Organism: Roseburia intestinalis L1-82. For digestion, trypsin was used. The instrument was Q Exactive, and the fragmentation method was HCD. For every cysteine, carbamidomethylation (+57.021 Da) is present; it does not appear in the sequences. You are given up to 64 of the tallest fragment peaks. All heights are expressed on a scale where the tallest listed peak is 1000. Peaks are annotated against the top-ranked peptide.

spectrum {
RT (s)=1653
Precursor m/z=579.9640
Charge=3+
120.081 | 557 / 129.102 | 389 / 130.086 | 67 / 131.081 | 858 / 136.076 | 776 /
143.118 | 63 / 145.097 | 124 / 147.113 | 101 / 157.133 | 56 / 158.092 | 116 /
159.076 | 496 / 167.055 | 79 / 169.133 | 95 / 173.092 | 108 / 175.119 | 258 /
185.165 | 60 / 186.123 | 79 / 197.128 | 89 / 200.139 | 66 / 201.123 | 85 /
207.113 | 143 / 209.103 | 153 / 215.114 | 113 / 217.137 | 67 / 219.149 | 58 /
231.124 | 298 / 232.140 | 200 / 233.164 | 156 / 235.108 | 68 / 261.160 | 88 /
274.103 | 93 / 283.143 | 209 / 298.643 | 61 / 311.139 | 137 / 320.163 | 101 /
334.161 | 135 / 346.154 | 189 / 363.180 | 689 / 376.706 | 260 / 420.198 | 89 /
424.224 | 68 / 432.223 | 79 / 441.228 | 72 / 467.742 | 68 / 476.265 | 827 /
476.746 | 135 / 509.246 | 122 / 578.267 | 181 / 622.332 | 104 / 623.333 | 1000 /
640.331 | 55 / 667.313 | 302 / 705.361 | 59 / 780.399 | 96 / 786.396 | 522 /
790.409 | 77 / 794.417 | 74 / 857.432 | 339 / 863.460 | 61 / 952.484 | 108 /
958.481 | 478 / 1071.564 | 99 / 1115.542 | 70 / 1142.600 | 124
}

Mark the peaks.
{"175.119": "y(1)", "232.140": "y(2)", "363.180": "y(3)", "476.265": "y(4)", "623.333": "y(5)", "786.396": "y(6)", "857.432": "y(7)", "958.481": "y(8)", "1071.564": "y(9)", "1142.600": "y(10)", "640.331": "y(11)++", "790.409": "y(14)++", "159.076": "b(2)", "274.103": "b(3)", "298.643": "b(6)++", "667.313": "b(7)", "334.161": "b(7)++", "780.399": "b(8)", "441.228": "b(9)++", "952.484": "b(10)", "476.746": "b(10)++", "1115.542": "b(11)", "158.092": "y(1)-NH3", "215.114": "y(2)-NH3", "346.154": "y(3)-NH3", "578.267": "b(6)-H2O", "432.223": "b(9)-H2O++", "467.742": "b(10)-H2O++", "131.081": "a(2)", "145.097": "internal TA-CO", "173.092": "internal TA", "186.123": "internal GK", "207.113": "internal AY-CO", "209.103": "internal HA", "233.164": "internal FI-CO", "235.108": "internal AY", "261.160": "internal FI", "283.143": "internal YF-CO", "311.139": "internal YF", "424.224": "internal YFI", "120.081": "imm F", "136.076": "imm Y"}

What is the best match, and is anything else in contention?
SADGKHAITAYFIMGR [firm, 99%]

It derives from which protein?
Inosine monophosphate cyclohydrolase-like domain-containing protein (RIL182_03083, A0AAQ2Z8L9), residues 25 to 40; the same sequence is also encoded elsewhere (other genes: 1).

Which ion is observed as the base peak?
Peak m/z 623.333 -> y(5): the last 5 residues (FIMGR), charge 1+.